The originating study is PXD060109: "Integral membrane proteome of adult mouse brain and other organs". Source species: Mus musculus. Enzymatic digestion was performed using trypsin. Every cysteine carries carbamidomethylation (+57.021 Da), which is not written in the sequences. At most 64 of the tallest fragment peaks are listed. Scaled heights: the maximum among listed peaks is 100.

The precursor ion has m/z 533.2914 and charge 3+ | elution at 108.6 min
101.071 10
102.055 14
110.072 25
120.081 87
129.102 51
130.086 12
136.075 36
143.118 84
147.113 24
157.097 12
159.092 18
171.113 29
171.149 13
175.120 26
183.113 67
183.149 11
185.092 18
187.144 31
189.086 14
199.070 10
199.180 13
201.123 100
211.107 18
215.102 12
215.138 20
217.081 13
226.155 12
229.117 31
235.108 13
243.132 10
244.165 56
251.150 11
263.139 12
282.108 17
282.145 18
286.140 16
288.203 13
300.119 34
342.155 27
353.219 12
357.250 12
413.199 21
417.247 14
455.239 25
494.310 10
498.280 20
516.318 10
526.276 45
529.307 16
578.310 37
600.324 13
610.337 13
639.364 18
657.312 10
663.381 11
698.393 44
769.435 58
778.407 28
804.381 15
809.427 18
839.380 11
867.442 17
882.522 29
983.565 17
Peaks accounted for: [(147.113, "y1"), (244.165, "y2"), (357.250, "y3"), (494.310, "y4"), (698.393, "y6"), (769.435, "y7"), (882.522, "y8"), (983.565, "y9"), (600.324, "y11^2+"), (229.117, "b2"), (129.102, "y1-18"), (130.086, "y1-17"), (226.155, "y2-18"), (211.107, "b2-18"), (282.145, "b3-18"), (102.055, "a1"), (201.123, "a2"), (286.140, "int AVD"), (342.155, "int GFH"), (455.239, "int GFHL"), (110.072, "H immonium"), (120.081, "F immonium")]
Top candidate: EVAVDTTLAGFHLPK 0.99
Mods: none
Theoretical neutral mass: 1596.8512 Da
Error: +0.8 ppm
Intensity explained: 45%
Bonds covered: 10 of 14
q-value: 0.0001
Source protein: unspecific monooxygenase (Cyp2j13, Q3UNV4)
Organism: Mus musculus
Observed mass: 1596.852 Da
Residues whose order the peaks leave open: E1-V2, A3-V4, D5-T6, G10-F11